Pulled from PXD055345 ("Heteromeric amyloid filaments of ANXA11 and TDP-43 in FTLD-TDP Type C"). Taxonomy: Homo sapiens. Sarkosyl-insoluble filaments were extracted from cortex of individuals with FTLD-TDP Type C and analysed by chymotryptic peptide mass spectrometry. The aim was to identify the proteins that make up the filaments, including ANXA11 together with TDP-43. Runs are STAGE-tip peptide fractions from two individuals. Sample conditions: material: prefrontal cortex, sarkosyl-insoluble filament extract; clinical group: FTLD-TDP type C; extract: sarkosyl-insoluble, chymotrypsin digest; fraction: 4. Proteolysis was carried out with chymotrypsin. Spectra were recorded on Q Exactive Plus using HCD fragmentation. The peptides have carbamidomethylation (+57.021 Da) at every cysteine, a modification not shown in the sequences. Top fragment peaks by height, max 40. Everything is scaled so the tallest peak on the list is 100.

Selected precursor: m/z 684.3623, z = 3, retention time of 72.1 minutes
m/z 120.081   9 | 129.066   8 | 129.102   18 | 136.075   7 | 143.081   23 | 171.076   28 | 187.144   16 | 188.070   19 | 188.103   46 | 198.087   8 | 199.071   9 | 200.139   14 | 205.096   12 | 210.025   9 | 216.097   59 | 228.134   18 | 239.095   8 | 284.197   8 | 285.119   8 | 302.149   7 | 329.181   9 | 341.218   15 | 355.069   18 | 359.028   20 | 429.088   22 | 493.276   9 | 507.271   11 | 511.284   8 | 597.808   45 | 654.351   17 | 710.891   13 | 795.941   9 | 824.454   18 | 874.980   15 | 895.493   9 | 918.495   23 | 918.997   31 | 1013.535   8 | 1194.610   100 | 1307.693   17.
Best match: NTSTGGLLLPSDTKRSQIY (0.90)
Chemical formula: C88H147N25O31
Calculated monoisotopic mass: 2050.0695 Da
Error: -2.1 ppm
Share of listed intensity explained: 64%
Protein: X-ray repair cross-complementing protein 6 (XRCC6, P12956)
Residues: 304-322
Species: Homo sapiens
Measured neutral mass: 2050.065 Da
Matched peaks: 895.493 = y7, 1194.610 = y10, 597.808 = y10^2+, 1307.693 = y11, 654.351 = y11^2+, 710.891 = y12^2+, 795.941 = y14^2+, 824.454 = y15^2+, 874.980 = y16^2+, 918.495 = y17^2+, 216.097 = b2, 198.087 = b2-H2O, 199.071 = b2-NH3, 285.119 = b3-H2O, 188.103 = a2, 228.134 = int. GGL, 284.197 = int. GLL, 329.181 = int. SQI, 341.218 = int. GGLL, 136.075 = Y immonium, 918.997 = y17^2+ M+1